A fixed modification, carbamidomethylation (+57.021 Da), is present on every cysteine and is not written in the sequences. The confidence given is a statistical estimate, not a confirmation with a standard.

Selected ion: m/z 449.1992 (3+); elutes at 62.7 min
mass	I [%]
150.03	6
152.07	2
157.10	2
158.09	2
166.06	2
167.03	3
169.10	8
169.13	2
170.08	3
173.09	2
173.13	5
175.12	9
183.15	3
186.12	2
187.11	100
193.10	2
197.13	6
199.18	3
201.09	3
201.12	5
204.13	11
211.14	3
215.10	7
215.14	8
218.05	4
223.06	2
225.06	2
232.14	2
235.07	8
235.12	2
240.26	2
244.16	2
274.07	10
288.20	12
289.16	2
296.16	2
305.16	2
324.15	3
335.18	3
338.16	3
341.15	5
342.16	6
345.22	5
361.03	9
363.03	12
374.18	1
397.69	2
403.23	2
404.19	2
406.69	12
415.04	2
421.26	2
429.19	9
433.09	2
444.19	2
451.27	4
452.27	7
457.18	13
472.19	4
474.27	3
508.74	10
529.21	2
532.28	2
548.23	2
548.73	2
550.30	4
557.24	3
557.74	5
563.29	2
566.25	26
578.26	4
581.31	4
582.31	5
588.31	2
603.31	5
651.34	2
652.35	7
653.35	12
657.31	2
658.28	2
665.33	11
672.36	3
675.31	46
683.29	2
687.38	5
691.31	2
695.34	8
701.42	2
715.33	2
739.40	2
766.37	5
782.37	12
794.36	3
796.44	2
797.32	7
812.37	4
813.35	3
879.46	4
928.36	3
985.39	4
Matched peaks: [(204.13, "y2"), (335.18, "y3"), (578.26, "y5"), (675.31, "y6"), (338.16, "y6++"), (812.37, "y7"), (406.69, "y7++"), (508.74, "y9++"), (566.25, "y10++"), (215.10, "b2"), (186.12, "y2-H2O"), (657.31, "y6-H2O"), (658.28, "y6-NH3"), (794.36, "y7-H2O"), (397.69, "y7-H2O++"), (557.24, "y10-H2O++"), (557.74, "y10-NH3++"), (187.11, "a2"), (235.12, "internal-HP"), (341.15, "internal-PEN"), (342.16, "internal-GFH"), (457.18, "internal-DGFH"), (472.19, "internal-PENM")]
Likeliest peptide: DVDGFHPENMGK
Estimated probability: 99%
PTMs: none; Chemical formula: C57H84N16O20S; Intensity explained: 46%; Bonds covered: 7 of 11; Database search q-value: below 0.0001; Protein match: Bifunctional protein FolD (folD, O67736); Order taken from the database: D1-V2, G4-F5, E8-N9, G11-K12

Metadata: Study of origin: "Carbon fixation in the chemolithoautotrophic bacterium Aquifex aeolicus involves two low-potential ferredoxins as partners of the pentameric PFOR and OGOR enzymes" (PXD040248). Organism: Aquifex aeolicus. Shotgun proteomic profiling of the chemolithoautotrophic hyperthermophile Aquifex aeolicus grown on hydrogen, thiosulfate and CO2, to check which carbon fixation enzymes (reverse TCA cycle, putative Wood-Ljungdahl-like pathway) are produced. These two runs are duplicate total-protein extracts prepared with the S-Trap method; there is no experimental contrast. Recorded for this sample: strain: VF5; material: cells; medium: SME mineral medium with thiosulfate under H2/CO2; time: late exponential phase; extract: total protein extract (5% SDS), S-Trap digestion. Cleaved with trypsin. Recorded with HCD fragmentation (instrument: Q Exactive).